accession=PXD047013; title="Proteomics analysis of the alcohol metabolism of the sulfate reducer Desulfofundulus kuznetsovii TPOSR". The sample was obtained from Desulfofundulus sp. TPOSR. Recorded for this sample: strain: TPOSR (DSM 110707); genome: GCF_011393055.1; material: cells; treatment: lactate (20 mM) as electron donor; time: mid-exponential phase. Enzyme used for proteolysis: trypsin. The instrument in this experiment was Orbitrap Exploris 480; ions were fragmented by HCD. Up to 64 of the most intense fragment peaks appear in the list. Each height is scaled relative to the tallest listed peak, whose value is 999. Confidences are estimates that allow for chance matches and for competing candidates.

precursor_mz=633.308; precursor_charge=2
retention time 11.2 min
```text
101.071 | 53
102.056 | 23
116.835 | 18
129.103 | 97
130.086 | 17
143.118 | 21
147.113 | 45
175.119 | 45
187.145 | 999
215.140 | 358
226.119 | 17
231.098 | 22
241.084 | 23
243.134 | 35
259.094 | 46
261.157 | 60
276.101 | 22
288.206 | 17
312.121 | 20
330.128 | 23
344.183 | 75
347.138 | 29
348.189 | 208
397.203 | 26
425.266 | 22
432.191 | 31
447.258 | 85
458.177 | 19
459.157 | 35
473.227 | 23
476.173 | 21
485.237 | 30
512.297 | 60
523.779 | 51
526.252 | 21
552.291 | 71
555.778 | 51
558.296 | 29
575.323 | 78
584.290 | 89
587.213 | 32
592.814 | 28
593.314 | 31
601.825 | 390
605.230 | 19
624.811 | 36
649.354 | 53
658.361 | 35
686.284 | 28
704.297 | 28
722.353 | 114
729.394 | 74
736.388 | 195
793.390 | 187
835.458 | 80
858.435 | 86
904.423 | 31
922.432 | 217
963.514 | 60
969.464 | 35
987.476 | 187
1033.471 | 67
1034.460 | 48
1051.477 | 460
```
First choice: TLEEAM[+15.9949]QVSNK - 0.99
Modifications: oxidation on M6 | Elemental formula: C51H88N14O21S | Backbone bonds with an ion: 9 of 10 | Stretches of unproven order: T1-L2
Fragment assignments: a2 at 187.145, y9 at 1051.477, b2 at 215.140, y8 at 922.432, y3 at 348.189, y9-CH4SO at 987.476, y7 at 793.390, y6 at 722.353, y1-H2O at 129.103, y8-CH4SO at 858.435, y4 at 447.258, y5 at 575.323, b3 at 344.183, y7-CH4SO at 729.394, y9-H2O at 1033.471, y2 at 261.157, immonium Q at 101.071, internal-EE at 259.094, y1 at 147.113, internal-LE at 243.134, y8-H2O at 904.423, y5-NH3 at 558.296, internal-AM[+15.9949]Q at 347.138, y7^2 at 397.203, b4 at 473.227, internal-EE-H2O at 241.084, internal-EEA at 330.128, immonium E at 102.056, internal-M[+15.9949]Q at 276.101, internal-EE-CO at 231.098, b5-H2O at 526.252, internal-EEA-H2O at 312.121, y1-NH3 at 130.086